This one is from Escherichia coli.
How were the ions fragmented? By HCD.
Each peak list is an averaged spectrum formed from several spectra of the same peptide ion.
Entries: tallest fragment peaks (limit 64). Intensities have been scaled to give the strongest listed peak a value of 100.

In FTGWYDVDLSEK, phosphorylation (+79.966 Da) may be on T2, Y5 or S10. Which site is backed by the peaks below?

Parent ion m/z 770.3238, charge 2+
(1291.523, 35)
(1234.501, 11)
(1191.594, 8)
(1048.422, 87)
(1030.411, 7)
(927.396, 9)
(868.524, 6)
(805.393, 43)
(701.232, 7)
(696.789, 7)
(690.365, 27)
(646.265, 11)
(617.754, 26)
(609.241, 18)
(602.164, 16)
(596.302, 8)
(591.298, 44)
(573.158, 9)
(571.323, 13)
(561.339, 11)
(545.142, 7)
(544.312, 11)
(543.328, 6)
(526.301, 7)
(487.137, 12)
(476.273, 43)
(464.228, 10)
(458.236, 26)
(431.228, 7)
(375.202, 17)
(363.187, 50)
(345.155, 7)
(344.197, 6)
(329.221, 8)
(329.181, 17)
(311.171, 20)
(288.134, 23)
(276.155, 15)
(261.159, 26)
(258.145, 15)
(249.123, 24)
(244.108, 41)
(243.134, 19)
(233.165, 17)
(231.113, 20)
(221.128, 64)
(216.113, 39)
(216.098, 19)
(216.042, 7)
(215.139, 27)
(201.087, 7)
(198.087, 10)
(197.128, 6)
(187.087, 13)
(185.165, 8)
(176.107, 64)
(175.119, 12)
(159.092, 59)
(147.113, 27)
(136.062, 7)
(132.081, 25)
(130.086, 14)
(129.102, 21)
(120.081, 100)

Ion evidence (y9^2 at 617.754, y8 at 1048.422 and y10 at 1291.523) fits Y5, not T2. For y3 at 363.187, y4 at 476.273 and y5 at 591.298, Y5 gives a match and placement on S10 gives none. The modification is assigned to Y5: FTGWY[Phospho]DVDLSEK.

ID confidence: 99%
Peak identities:
120.081,imm(F)
129.102,y1-H2O
130.086,y1-NH3
147.113,y1
159.092,imm(W)
216.042,imm(Y(ph))
216.113,internal GW-CO
221.128,a2
231.113,b2-H2O
244.108,internal GW
249.123,b2
258.145,y2-H2O
276.155,y2
288.134,b3-H2O
345.155,internal TGW
363.187,y3
476.273,y4
487.137,internal GWY[Phospho]
545.142,internal WY[Phospho]D
573.158,internal Y[Phospho]DVD
591.298,y5
602.164,internal GWY[Phospho]D
609.241,y9-NH3^2
617.754,y9^2
646.265,y10^2
690.365,y6
696.789,y11^2
805.393,y7
1030.411,y8-H2O
1048.422,y8
1234.501,y9
1291.523,y10